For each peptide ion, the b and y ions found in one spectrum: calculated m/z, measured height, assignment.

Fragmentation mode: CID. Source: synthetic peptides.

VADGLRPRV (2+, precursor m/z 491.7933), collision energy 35
- 171.113 | 1 b2
- 264.174 | 1 y4++
- 274.187 | 1 y2
- 286.140 | 1 b3
- 306.677 | 1 b6++
- 320.716 | 1 y5++
- 343.161 | 1 b4
- 349.227 | 61 y6++
- 355.203 | 1 b7++
- 371.240 | 5 y3
- 406.741 | 3 y7++
- 433.254 | 4 b8++
- 442.259 | 100 y8++
- 456.245 | 1 b5
- 527.341 | 1 y4
- 612.346 | 3 b6
- 640.425 | 1 y5
- 697.447 | 1 y6
- 709.399 | 1 b7
- 812.474 | 1 y7
- 865.500 | 1 b8
- 883.511 | 1 y8

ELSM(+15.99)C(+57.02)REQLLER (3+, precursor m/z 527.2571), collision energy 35
- 175.119 | 7 y1
- 209.126 | 3 y3++
- 243.134 | 6 b2
- 265.668 | 6 y4++
- 304.162 | 23 y2
- 329.698 | 5 y5++
- 394.219 | 2 y6++
- 397.170 | 1 b6++
- 417.246 | 100 y3
- 461.691 | 28 b7++
- 472.270 | 52 y7++
- 477.201 | 6 b4
- 530.330 | 20 y4
- 552.285 | 98 y8++
- 582.263 | 3 b9++
- 625.803 | 34 y9++
- 637.232 | 1 b5
- 638.805 | 2 b10++
- 658.388 | 23 y5
- 669.319 | 89 y10++
- 703.326 | 3 b11++
- 787.431 | 12 y6
- 793.333 | 1 b6
- 922.376 | 1 b7

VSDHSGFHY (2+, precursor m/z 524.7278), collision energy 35
- 182.081 | 6 y1
- 187.108 | 2 b2
- 220.100 | 1 b4++
- 262.119 | 1 y4++
- 292.127 | 1 b6++
- 302.135 | 2 b3
- 319.140 | 13 y2
- 365.661 | 2 b7++
- 374.164 | 29 y6++
- 431.678 | 29 y7++
- 434.191 | 100 b8++
- 439.194 | 13 b4
- 466.208 | 13 y3
- 475.194 | 59 y8++
- 583.247 | 14 b6
- 610.262 | 25 y5
- 730.315 | 16 b7
- 747.321 | 14 y6
- 862.348 | 9 y7
- 867.374 | 8 b8
- 949.380 | 4 y8

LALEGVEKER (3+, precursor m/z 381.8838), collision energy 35
- 152.584 | 1 y2++
- 175.119 | 1 y1
- 185.128 | 10 b2
- 216.632 | 1 y3++
- 281.153 | 1 y4++
- 298.213 | 1 b3
- 304.162 | 1 y2
- 330.687 | 1 y5++
- 359.198 | 3 y6++
- 423.719 | 5 y7++
- 427.255 | 1 b4
- 432.257 | 1 y3
- 480.261 | 100 y8++
- 484.277 | 1 b5
- 485.266 | 1 b9++
- 515.780 | 39 y9++
- 561.299 | 1 y4
- 583.345 | 1 b6
- 660.367 | 1 y5
- 712.388 | 1 b7
- 717.389 | 1 y6
- 846.432 | 1 y7

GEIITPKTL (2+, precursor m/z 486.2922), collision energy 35
- 187.071 | 12 b2
- 229.652 | 1 y4++
- 233.150 | 4 y2
- 280.176 | 1 y5++
- 300.155 | 50 b3
- 336.718 | 1 y6++
- 361.245 | 2 y3
- 370.221 | 1 b7++
- 393.260 | 46 y7++
- 413.239 | 50 b4
- 420.745 | 5 b8++
- 457.781 | 1 y8++
- 458.297 | 67 y4
- 514.287 | 46 b5
- 559.345 | 100 y5
- 611.340 | 1 b6
- 672.429 | 79 y6
- 739.435 | 4 b7
- 785.513 | 19 y7
- 840.483 | 12 b8

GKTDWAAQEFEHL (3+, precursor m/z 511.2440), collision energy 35
- 144.089 | 1 b3++
- 186.124 | 9 b2
- 269.161 | 12 y2
- 273.140 | 6 y4++
- 287.171 | 1 b3
- 294.642 | 1 b5++
- 330.161 | 20 b6++
- 337.661 | 6 y5++
- 365.680 | 63 b7++
- 398.203 | 24 y3
- 401.690 | 78 y6++
- 402.198 | 78 b4
- 429.709 | 68 b8++
- 437.209 | 50 y7++
- 472.727 | 22 y8++
- 494.230 | 56 b9++
- 545.272 | 93 y4
- 565.767 | 10 y9++
- 567.764 | 8 b10++
- 588.278 | 22 b5
- 623.280 | 3 y10++
- 632.286 | 6 b11++
- 659.315 | 48 b6
- 674.314 | 100 y5
- 700.815 | 19 b12++
- 730.352 | 50 b7
- 737.852 | 1 y12++
- 802.373 | 47 y6
- 858.410 | 10 b8
- 873.410 | 10 y7
- 944.447 | 1 y8
- 987.453 | 2 b9
- 1134.521 | 1 b10

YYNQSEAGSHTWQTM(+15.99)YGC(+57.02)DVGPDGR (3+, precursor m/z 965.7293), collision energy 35
- 300.659 | 1 y6++
- 347.167 | 1 y3
- 358.172 | 1 y7++
- 441.177 | 1 b3
- 444.220 | 16 y4
- 501.242 | 51 y5
- 548.230 | 2 y10++
- 569.233 | 2 b10++
- 569.235 | 2 b4
- 600.310 | 15 y6
- 619.757 | 1 b11++
- 656.267 | 1 b5
- 672.271 | 1 y12++
- 715.337 | 15 y7
- 736.301 | 1 y13++
- 785.310 | 1 b6
- 827.350 | 5 b14++
- 829.340 | 1 y14++
- 856.347 | 4 b7
- 875.368 | 11 y8
- 879.864 | 2 y15++
- 900.868 | 42 b15++
- 913.369 | 3 b8
- 932.389 | 25 y9
- 948.394 | 25 y16++
- 982.399 | 16 b16++
- 991.910 | 8 y17++
- 1000.401 | 1 b9
- 1010.910 | 12 b17++
- 1020.420 | 1 y18++
- 1055.939 | 2 y19++
- 1090.925 | 8 b18++
- 1095.452 | 20 y10
- 1137.460 | 1 b10
- 1148.439 | 21 b19++
- 1163.976 | 1 y21++
- 1197.973 | 100 b20++
- 1226.484 | 50 b21++
- 1238.507 | 2 b11
- 1242.488 | 1 y11
- 1275.010 | 3 b22++
- 1285.027 | 2 y23++
- 1332.524 | 12 b23++
- 1361.034 | 3 b24++
- 1366.559 | 1 y24++
- 1424.587 | 2 b12
- 1552.645 | 1 b13
- 1800.728 | 2 b15
- 1895.780 | 1 y16

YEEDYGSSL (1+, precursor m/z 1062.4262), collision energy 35
- 306.166 | 1 y3
- 363.187 | 1 y4
- 422.156 | 14 b3
- 526.251 | 28 y5
- 537.183 | 18 b4
- 641.278 | 13 y6
- 700.246 | 52 b5
- 757.268 | 36 b6
- 770.320 | 18 y7
- 844.300 | 87 b7
- 899.363 | 2 y8
- 931.332 | 100 b8

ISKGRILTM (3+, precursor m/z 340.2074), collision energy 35
- 150.058 | 22 y1
- 165.113 | 1 b3++
- 193.624 | 1 b4++
- 201.123 | 3 b2
- 251.106 | 6 y2
- 271.674 | 1 b5++
- 317.191 | 1 y5++
- 328.216 | 5 b6++
- 329.218 | 1 b3
- 364.190 | 1 y3
- 384.758 | 13 b7++
- 386.240 | 1 b4
- 409.749 | 5 y7++
- 435.282 | 100 b8++
- 453.265 | 42 y8++
- 477.274 | 1 y4
- 542.341 | 1 b5
- 633.375 | 1 y5
- 655.425 | 1 b6
- 690.397 | 1 y6
- 768.509 | 1 b7